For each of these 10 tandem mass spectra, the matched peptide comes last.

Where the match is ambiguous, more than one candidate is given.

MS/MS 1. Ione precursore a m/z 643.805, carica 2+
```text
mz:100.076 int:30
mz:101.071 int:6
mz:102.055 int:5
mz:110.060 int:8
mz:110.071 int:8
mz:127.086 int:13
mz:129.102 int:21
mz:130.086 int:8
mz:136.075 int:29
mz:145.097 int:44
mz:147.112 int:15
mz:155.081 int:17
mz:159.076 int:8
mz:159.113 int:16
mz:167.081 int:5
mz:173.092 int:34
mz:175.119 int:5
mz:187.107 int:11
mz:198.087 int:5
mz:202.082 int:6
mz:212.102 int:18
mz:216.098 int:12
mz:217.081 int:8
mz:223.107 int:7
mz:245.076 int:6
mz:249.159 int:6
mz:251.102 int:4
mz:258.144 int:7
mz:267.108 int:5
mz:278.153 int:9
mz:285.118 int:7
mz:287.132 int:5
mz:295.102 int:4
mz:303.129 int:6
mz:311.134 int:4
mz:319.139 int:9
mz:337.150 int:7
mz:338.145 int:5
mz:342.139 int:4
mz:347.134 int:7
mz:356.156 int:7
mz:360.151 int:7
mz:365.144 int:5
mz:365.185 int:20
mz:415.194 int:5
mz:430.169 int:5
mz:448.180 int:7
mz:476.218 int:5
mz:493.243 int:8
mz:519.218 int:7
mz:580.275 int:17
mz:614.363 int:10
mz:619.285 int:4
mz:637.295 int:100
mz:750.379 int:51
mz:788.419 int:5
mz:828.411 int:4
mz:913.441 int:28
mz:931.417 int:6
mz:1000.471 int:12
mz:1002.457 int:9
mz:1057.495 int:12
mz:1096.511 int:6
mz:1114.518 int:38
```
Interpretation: ATGGSYIGSQSMK
Confidence: confident
Share of listed intensity explained: 74%
Cleavages seen: 11 of 12
Species: Drosophila melanogaster
Fragment matches:
- y1, 147.112
- y2, 278.153
- y3, 365.185
- y4, 493.243
- y5, 580.275
- y6, 637.295
- y7, 750.379
- y8, 913.441
- y9, 1000.471
- y10, 1057.495
- y11, 1114.518
- b2, 173.092
- b4, 287.132
- y1-H2O, 129.102
- y1-NH3, 130.086
- y4-NH3, 476.218
- y6-H2O, 619.285
- y11-H2O, 1096.511
- b2-H2O, 155.081
- b3-H2O, 212.102
- b5-H2O, 356.156
- b6-H2O, 519.218
- a2, 145.097
- int(TG), 159.076
- int(SQ-H2O), 198.087
- int(GGS), 202.082
- int(SQ), 216.098
- int(SY-CO), 223.107
- int(SY), 251.102
- int(IGS), 258.144
- int(SQS-H2O), 285.118
- int(SQS), 303.129
- int(QSM), 347.134
- int(GSQS), 360.151
- int(GGSY), 365.144
- imm(Q), 101.071
- imm(Y), 136.075

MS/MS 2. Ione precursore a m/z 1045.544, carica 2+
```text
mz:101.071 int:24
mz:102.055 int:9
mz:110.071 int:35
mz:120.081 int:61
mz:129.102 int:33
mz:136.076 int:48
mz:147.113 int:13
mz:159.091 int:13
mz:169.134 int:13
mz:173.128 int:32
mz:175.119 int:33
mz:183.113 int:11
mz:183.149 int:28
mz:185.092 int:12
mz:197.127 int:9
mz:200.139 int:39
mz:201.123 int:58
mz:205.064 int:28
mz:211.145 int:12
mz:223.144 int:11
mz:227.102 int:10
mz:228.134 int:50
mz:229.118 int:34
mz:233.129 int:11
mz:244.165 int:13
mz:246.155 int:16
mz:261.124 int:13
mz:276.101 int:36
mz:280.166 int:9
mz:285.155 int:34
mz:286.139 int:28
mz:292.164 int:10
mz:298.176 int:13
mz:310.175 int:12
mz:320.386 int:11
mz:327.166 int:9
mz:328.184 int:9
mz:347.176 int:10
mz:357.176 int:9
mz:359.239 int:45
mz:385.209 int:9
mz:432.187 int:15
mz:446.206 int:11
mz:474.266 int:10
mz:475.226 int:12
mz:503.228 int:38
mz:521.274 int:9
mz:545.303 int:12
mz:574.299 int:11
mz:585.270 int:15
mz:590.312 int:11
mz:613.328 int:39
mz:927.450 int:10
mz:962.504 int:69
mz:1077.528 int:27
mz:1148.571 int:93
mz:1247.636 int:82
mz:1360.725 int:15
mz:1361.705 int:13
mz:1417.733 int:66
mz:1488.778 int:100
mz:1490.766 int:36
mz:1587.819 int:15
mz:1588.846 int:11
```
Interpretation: NIGM[Oxidation]AVAGLVADGNFVADIAR
Confidence: confident
Share of listed intensity explained: 62%
Cleavages seen: 16 of 20
Species: Drosophila melanogaster
Fragment matches:
- y1, 175.119
- y2, 246.155
- y3, 359.239
- y4, 474.266
- y5, 545.303
- y9, 962.504
- y10, 1077.528
- y11, 1148.571
- y12, 1247.636
- y13, 1360.725
- y14, 1417.733
- y15, 1488.778
- b2, 228.134
- b3, 285.155
- b4, 432.187
- b5, 503.228
- b6-NH3, 585.270
- a2, 200.139
- int(DI-CO), 201.123
- int(GM[Oxidation]), 205.064
- int(DI), 229.118
- int(GM[Oxidation]A), 276.101
- int(VAD), 286.139
- imm(F), 120.081

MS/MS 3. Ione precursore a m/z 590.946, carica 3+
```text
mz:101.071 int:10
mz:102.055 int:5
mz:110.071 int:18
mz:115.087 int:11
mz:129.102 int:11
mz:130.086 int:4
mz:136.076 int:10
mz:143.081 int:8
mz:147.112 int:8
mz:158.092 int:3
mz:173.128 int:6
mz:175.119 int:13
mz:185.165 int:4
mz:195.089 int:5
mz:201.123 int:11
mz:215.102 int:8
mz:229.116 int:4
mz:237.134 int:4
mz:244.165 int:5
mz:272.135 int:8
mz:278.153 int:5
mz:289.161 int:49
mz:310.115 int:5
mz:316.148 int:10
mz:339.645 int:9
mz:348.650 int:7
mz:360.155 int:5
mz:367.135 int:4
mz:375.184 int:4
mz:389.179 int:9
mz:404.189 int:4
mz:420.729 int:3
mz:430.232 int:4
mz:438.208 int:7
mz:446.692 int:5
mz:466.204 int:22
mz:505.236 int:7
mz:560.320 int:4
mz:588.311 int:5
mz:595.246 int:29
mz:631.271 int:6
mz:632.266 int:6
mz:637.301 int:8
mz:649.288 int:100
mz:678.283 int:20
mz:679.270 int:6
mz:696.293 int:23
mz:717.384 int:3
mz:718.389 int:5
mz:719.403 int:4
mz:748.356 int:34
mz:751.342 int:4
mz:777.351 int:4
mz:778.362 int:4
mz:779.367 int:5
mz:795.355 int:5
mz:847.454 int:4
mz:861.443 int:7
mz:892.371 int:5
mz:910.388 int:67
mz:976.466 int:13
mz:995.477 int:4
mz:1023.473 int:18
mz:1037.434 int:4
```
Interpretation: HGDGVETVDLVGSTDNR
Confidence: confident
Share of listed intensity explained: 78%
Cleavages seen: 14 of 16
Species: Drosophila melanogaster
Fragment matches:
- y1, 175.119
- y2, 289.161
- y3, 404.189
- y4, 505.236
- y6, 649.288
- y7, 748.356
- y8, 861.443
- y9, 976.466
- b2, 195.089
- b3, 310.115
- b4, 367.135
- b5, 466.204
- b6, 595.246
- b7, 696.293
- b7++, 348.650
- b8, 795.355
- b9, 910.388
- b10, 1023.473
- y1-NH3, 158.092
- y2-NH3, 272.135
- y6-NH3, 632.266
- b7-H2O, 678.283
- b7-H2O++, 339.645
- b8-H2O, 777.351
- b8-H2O++, 389.179
- b9-H2O, 892.371
- b9-H2O++, 446.692
- a5, 438.208
- a10, 995.477
- int(TV-CO), 173.128
- int(TV), 201.123
- int(VD), 215.102
- int(VE), 229.116
- int(TVD), 316.148
- imm(E), 102.055
- imm(H), 110.071

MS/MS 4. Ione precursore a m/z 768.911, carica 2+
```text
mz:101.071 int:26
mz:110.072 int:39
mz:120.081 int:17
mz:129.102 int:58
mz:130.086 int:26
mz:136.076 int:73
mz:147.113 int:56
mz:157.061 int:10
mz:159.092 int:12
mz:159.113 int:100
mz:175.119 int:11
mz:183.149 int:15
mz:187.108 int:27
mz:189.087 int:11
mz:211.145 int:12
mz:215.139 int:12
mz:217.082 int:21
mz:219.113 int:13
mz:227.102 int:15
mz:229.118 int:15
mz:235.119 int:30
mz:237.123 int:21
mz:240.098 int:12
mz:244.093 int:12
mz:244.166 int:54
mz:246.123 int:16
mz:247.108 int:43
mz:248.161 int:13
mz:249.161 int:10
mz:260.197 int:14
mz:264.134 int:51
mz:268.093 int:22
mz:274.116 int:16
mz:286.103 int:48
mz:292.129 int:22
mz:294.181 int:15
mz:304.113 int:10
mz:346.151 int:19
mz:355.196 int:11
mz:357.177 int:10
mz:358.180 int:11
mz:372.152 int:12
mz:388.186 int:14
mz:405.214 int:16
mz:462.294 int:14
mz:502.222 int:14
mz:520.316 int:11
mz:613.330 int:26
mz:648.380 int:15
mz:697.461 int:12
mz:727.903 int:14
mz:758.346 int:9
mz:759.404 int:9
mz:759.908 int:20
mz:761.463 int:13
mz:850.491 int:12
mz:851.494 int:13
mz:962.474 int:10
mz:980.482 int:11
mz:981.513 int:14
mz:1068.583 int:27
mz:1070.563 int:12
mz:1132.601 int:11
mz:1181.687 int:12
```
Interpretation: QYLDQQIQM[Oxidation]LIK
Confidence: confident
Share of listed intensity explained: 37%
Cleavages seen: 7 of 11
Fragment matches:
- y1, 147.113
- y2, 260.197
- y4, 520.316
- y5, 648.380
- y6, 761.463
- y9, 1132.601
- b2, 292.129
- b3, 405.214
- y1-H2O, 129.102
- y1-NH3, 130.086
- y6-CH4SO, 697.461
- y10-CH4SO, 1181.687
- b2-H2O, 274.116
- b3-NH3, 388.186
- b6-H2O, 758.346
- a1, 101.071
- a2, 264.134
- parent-H2O++, 759.908
- int(LDQ), 357.177
- int(DQQ), 372.152
- imm(Y), 136.076

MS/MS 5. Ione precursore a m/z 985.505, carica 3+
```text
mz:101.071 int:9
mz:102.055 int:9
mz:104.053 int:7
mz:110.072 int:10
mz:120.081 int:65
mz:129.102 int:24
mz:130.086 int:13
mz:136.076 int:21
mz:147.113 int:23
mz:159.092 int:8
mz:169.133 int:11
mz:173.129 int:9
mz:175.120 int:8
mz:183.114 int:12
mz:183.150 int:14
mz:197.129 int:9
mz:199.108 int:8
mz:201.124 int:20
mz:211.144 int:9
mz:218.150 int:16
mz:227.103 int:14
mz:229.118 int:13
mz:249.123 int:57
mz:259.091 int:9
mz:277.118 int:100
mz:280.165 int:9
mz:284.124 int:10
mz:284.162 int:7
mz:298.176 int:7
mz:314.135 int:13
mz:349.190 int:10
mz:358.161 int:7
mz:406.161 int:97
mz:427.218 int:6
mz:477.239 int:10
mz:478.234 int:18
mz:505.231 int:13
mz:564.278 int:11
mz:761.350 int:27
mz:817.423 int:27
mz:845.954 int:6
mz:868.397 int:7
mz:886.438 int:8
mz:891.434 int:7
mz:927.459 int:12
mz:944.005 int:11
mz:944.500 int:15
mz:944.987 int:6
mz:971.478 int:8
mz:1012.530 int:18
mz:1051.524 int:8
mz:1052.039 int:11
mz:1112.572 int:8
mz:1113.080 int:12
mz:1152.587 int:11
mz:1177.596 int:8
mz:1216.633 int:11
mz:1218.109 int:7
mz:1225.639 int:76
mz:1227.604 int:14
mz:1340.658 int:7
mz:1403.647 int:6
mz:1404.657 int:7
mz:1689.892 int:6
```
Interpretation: FEEVPESLHTIIRPGMFPLPADEMAK
Confidence: probable
Share of listed intensity explained: 75%
Cleavages seen: 11 of 25
Species: Drosophila melanogaster
Fragment matches:
- y1, 147.113
- y2, 218.150
- y3, 349.190
- y4, 478.234
- y7, 761.350
- y9, 971.478
- y17++, 944.005
- y18++, 1012.530
- y22++, 1225.639
- b2, 277.118
- b3, 406.161
- b4, 505.231
- y1-H2O, 129.102
- y1-NH3, 130.086
- y2-NH3, 201.124
- y9-H2O++, 477.239
- y22-H2O++, 1216.633
- a2, 249.123
- int(VP-CO), 169.133
- int(PL-CO), 183.150
- int(VP), 197.129
- int(PE-CO), 199.108
- int(PL), 211.144
- int(PE), 227.103
- int(EV), 229.118
- int(EE), 259.091
- int(PAD), 284.124
- int(PES), 314.135
- int(EEV), 358.161
- int(PESL), 427.218
- int(PESLH), 564.278
- imm(E), 102.055
- imm(M), 104.053
- imm(H), 110.072
- imm(F), 120.081
- y17++ 13C, 944.500

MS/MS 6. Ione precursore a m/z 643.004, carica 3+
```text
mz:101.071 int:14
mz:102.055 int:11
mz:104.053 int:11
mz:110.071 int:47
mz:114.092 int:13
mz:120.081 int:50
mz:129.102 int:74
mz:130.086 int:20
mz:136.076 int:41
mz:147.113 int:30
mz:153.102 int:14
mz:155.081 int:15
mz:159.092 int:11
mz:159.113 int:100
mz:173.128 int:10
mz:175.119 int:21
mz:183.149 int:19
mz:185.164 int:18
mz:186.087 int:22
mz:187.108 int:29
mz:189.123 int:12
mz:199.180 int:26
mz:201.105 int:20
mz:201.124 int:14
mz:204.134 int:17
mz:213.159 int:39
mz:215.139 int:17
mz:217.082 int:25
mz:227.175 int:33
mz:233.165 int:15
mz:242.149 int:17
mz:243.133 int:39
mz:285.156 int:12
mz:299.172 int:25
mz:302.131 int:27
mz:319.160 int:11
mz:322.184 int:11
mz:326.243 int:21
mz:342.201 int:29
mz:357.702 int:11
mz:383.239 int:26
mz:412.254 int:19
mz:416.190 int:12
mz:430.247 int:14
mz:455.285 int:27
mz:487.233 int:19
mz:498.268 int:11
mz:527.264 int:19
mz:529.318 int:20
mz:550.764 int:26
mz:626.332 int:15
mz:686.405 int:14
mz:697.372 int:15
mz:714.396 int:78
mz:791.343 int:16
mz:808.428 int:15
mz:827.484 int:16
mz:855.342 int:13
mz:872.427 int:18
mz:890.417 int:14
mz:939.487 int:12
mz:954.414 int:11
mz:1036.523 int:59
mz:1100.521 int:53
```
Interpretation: KVAMVNAIPMNM[Oxidation]LDHVK
Confidence: probable
Not ruled out: KVAMVNAIPM[Oxidation]NMLDHVK (unlikely)
The fragments leave the site open.
Share of listed intensity explained: 41%
Cleavages seen: 9 of 16
Species: Drosophila melanogaster
Fragment matches (top candidate):
- y1, 147.113
- y3, 383.239
- y4, 498.268
- y7, 872.427
- y9, 1100.521
- y9++, 550.764
- b4, 430.247
- b5, 529.318
- b6++, 322.184
- b7, 714.396
- b7++, 357.702
- b8, 827.484
- y1-H2O, 129.102
- y1-NH3, 130.086
- y7-CH4SO, 808.428
- y9-CH4SO, 1036.523
- b6-NH3, 626.332
- b7-NH3, 697.372
- a7, 686.405
- int(VNA), 285.156
- int(NAI), 299.172
- imm(M), 104.053
- imm(H), 110.071

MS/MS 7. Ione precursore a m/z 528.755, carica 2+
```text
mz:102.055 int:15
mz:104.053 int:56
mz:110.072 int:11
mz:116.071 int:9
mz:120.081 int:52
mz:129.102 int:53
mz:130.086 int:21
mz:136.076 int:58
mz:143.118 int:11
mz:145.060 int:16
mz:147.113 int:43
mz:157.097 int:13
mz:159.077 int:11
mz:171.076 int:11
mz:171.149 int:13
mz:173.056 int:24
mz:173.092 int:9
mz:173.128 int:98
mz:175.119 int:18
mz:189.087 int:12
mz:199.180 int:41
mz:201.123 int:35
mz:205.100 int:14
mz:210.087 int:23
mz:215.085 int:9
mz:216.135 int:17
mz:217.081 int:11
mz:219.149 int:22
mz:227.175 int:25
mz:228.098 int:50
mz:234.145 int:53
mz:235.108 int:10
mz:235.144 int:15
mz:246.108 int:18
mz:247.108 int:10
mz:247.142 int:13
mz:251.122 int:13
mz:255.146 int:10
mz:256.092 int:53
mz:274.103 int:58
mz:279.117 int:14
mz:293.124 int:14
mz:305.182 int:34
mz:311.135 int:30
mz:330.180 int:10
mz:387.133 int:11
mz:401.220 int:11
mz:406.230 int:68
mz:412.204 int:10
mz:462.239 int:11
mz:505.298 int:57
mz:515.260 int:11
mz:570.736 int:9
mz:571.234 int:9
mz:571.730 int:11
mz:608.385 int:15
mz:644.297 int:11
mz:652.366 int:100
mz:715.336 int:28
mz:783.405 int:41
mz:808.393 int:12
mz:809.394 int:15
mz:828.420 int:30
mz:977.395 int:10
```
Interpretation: DGTMFVTASK
Confidence: confident
Share of listed intensity explained: 62%
Cleavages seen: 8 of 9
Species: Drosophila melanogaster
Fragment matches:
- y1, 147.113
- y2, 234.145
- y3, 305.182
- y4, 406.230
- y5, 505.298
- y6, 652.366
- y7, 783.405
- b2, 173.056
- b3, 274.103
- y1-H2O, 129.102
- y1-NH3, 130.086
- y2-H2O, 216.135
- y9-H2O++, 462.239
- b3-H2O, 256.092
- b4-H2O, 387.133
- a2, 145.060
- a3, 246.108
- int(GT), 159.077
- int(TA), 173.092
- int(VT-CO), 173.128
- int(VT), 201.123
- int(FV-CO), 219.149
- int(FV), 247.142
- int(MF-CO), 251.122
- int(MF), 279.117
- imm(M), 104.053
- imm(F), 120.081

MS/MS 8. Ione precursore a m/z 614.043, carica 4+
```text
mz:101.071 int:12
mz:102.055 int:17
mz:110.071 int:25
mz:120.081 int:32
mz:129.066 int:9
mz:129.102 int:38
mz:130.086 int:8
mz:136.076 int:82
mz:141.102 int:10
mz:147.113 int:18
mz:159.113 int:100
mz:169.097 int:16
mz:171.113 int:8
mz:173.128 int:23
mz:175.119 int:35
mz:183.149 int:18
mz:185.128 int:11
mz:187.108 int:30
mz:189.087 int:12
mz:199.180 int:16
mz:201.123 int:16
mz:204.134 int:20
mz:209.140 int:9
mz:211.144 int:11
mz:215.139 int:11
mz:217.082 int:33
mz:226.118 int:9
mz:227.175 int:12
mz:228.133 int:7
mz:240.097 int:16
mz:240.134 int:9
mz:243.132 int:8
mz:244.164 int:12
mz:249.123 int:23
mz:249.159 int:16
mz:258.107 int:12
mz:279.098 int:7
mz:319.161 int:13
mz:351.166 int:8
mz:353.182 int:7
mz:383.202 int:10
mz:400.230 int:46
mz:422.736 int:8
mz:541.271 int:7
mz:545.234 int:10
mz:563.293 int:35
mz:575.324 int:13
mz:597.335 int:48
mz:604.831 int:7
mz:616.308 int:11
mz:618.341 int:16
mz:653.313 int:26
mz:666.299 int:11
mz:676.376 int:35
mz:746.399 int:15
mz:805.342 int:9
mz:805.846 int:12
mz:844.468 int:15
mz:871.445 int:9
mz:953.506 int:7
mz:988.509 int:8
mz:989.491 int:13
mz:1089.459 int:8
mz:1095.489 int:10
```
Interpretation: KKENDSEEELEYDPALYPQR
Confidence: probable
Share of listed intensity explained: 33%
Cleavages seen: 8 of 19
Species: Drosophila melanogaster
Fragment matches:
- y1, 175.119
- y3, 400.230
- y4, 563.293
- y5, 676.376
- y7, 844.468
- y7++, 422.736
- b2++, 129.102
- b9, 1089.459
- b9++, 545.234
- b11++, 666.299
- b13++, 805.342
- y3-NH3, 383.202
- imm(Q), 101.071
- imm(E), 102.055
- imm(Y), 136.076
- b13++ 13C, 805.846

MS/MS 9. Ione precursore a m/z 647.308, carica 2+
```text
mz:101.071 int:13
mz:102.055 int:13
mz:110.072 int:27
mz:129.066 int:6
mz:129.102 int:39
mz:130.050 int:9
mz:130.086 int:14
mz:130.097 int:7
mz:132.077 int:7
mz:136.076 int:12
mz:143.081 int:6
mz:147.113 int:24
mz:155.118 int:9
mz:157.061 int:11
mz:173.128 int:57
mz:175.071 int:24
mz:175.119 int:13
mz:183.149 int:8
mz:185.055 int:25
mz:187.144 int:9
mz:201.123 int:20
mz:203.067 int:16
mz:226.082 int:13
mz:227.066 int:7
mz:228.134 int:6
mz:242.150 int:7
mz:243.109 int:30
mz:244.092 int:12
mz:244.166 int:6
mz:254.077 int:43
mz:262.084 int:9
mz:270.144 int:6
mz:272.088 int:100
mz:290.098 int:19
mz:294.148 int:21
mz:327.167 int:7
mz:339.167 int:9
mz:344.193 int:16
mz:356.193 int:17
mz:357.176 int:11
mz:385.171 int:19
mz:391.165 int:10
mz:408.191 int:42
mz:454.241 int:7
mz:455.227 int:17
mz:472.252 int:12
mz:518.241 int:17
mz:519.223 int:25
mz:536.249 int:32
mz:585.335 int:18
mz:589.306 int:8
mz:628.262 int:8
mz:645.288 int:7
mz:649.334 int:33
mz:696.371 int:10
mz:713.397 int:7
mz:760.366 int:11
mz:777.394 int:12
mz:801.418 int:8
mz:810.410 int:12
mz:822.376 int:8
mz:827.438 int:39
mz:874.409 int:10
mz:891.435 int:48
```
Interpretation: DSSINQIQNM[Oxidation]K
Confidence: confident
Share of listed intensity explained: 71%
Cleavages seen: 9 of 10
Fragment matches:
- y1, 147.113
- y2, 294.148
- y3, 408.191
- y4, 536.249
- y5, 649.334
- y6, 777.394
- y7, 891.435
- b2, 203.067
- b3, 290.098
- b6, 645.288
- y1-H2O, 129.102
- y1-NH3, 130.086
- y3-CH4SO, 344.193
- y3-NH3, 391.165
- y4-CH4SO, 472.252
- y4-H2O, 518.241
- y4-NH3, 519.223
- y5-CH4SO, 585.335
- y6-CH4SO, 713.397
- y6-NH3, 760.366
- y7-CH4SO, 827.438
- y7-NH3, 874.409
- b2-H2O, 185.055
- b3-H2O, 272.088
- b4-H2O, 385.171
- b6-NH3, 628.262
- a2, 175.071
- int(SI-CO), 173.128
- int(SI), 201.123
- int(IN), 228.134
- int(QI), 242.150
- int(NQ), 243.109
- int(NM[Oxidation]), 262.084
- int(INQ), 356.193
- imm(Q), 101.071

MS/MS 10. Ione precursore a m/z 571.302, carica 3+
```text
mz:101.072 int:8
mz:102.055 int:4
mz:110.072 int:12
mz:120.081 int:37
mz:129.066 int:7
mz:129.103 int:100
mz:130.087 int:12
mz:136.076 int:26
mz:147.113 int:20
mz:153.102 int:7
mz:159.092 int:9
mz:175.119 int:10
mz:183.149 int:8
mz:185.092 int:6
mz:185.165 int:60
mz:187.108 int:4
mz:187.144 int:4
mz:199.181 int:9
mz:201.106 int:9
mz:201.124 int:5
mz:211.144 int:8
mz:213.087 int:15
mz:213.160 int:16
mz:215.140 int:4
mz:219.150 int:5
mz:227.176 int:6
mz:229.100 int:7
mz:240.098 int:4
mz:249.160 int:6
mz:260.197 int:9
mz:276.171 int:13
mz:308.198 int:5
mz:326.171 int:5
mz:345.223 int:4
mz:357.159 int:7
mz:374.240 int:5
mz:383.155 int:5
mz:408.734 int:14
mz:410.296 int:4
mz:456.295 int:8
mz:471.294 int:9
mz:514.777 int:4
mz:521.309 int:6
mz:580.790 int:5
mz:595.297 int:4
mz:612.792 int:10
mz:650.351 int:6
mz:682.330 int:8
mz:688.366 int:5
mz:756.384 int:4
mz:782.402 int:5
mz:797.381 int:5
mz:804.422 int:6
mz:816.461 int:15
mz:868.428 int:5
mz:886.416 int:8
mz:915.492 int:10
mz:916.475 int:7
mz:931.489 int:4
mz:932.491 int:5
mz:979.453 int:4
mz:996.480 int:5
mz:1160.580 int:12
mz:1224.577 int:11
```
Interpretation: IVFKPMQAM[Oxidation]EFNIK
Confidence: confident
Share of listed intensity explained: 54%
Cleavages seen: 10 of 13
Fragment matches:
- y1, 147.113
- y2, 260.197
- y3, 374.240
- y4, 521.309
- y5, 650.351
- y6, 797.381
- y7, 868.428
- y8, 996.480
- y10, 1224.577
- y10++, 612.792
- b2, 213.160
- y1-H2O, 129.103
- y1-NH3, 130.087
- y7-CH4SO, 804.422
- y8-NH3, 979.453
- y10-CH4SO, 1160.580
- y10-CH4SO++, 580.790
- b4-NH3, 471.294
- a2, 185.165
- int(PMQ), 357.159
- imm(Q), 101.072
- imm(E), 102.055
- imm(F), 120.081

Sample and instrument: The sample analysed here came from Drosophila melanogaster. Proteins were digested with trypsin. Mass spectrometer Q Exactive, fragmentation HCD.